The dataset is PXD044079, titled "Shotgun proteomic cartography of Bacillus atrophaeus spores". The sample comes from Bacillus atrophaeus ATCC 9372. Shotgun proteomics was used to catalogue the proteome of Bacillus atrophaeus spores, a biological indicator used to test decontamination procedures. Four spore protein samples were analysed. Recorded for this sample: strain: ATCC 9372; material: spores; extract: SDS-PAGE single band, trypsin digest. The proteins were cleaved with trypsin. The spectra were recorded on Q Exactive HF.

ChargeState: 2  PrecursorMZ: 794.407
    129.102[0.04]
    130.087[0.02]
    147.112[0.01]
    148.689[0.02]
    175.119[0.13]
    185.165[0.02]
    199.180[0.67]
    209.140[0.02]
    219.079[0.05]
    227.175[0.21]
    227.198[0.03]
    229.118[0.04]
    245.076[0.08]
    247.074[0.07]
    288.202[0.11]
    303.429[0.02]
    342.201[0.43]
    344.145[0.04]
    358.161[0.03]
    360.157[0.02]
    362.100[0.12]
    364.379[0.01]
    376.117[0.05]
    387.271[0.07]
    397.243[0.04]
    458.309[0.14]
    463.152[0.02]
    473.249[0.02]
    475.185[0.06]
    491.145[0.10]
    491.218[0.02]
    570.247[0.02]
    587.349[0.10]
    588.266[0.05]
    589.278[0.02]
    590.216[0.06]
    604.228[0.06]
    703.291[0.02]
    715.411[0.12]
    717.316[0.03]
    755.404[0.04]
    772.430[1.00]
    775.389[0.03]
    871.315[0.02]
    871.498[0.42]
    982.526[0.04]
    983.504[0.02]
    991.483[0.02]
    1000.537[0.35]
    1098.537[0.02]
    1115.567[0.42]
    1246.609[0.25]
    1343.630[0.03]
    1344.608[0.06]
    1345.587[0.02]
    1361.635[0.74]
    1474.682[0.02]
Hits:
  LIDMDEVGQEAVLR (almost certain)
Mods: none; Elemental formula: C67H114N18O24S; Monoisotopic mass: 1586.7974 Da; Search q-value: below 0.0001
Marked peaks: y1 at 175.119, y2 at 288.202, y3 at 387.271, y4 at 458.309, y5 at 587.349, y6 at 715.411, y7 at 772.430, y8 at 871.498, y9 at 1000.537, y10 at 1115.567, y11 at 1246.609, y12 at 1361.635, b2 at 227.175, b3 at 342.201, b5 at 588.266, b6 at 717.316, y7-NH3 at 755.404, y9-H2O at 982.526, y10-NH3 at 1098.537, y12-H2O at 1343.630, y12-NH3 at 1344.608, a2 at 199.180, int(DM-CO) at 219.079, int(ID) at 229.118, int(DE) at 245.076, int(DM) at 247.074, int(DEV) at 344.145, int(IDM) at 360.157, int(DMD) at 362.100, int(MDE) at 376.117, int(IDMD) at 475.185, int(DMDE) at 491.145